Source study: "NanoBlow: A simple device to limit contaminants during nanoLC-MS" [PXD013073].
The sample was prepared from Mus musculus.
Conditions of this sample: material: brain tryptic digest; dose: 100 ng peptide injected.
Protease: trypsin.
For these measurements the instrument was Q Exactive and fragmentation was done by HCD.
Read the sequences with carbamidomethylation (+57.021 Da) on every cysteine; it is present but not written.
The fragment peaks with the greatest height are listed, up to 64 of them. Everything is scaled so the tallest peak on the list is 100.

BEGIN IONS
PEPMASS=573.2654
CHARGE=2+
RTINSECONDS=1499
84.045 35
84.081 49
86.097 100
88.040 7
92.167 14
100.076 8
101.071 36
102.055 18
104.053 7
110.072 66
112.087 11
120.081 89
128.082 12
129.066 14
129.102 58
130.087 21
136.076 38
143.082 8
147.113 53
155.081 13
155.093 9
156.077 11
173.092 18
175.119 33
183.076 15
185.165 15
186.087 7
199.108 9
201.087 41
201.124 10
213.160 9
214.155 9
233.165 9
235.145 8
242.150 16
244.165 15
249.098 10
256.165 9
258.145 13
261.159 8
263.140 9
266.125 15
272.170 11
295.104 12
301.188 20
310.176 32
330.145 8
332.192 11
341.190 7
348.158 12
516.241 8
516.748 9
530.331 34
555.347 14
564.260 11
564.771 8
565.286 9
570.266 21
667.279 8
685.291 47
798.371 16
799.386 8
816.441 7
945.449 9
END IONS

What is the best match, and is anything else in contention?
EAFLN(deam)GGDGHK, probability 99%

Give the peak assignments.
| m/z | ion |
|---|---|
| 147.113 | y1 |
| 341.190 | y3 |
| 570.266 | y6 |
| 685.291 | y7 |
| 798.371 | y8 |
| 945.449 | y9 |
| 201.087 | b2 |
| 348.158 | b3 |
| 129.102 | y1-H2O |
| 130.087 | y1-NH3 |
| 667.279 | y7-H2O |
| 183.076 | b2-H2O |
| 330.145 | b3-H2O |
| 102.055 | a1 |
| 173.092 | a2 |
| 564.260 | precursor-H2O++ |
| 233.165 | int(FL-CO) |
| 261.159 | int(FL) |
| 84.045 | E-H2O immonium |
| 84.081 | K-NH3 immonium |
| 86.097 | L/I immonium |
| 88.040 | D immonium |
| 110.072 | H immonium |
| 120.081 | F immonium |

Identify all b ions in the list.
b2 and b3.

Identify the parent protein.
Cell adhesion molecule 4 (Cadm4, Q8R464), residues 371 to 381.

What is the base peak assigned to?
Assignment for m/z 86.097: L/I immonium, i.e. the immonium ion of leucine or isoleucine.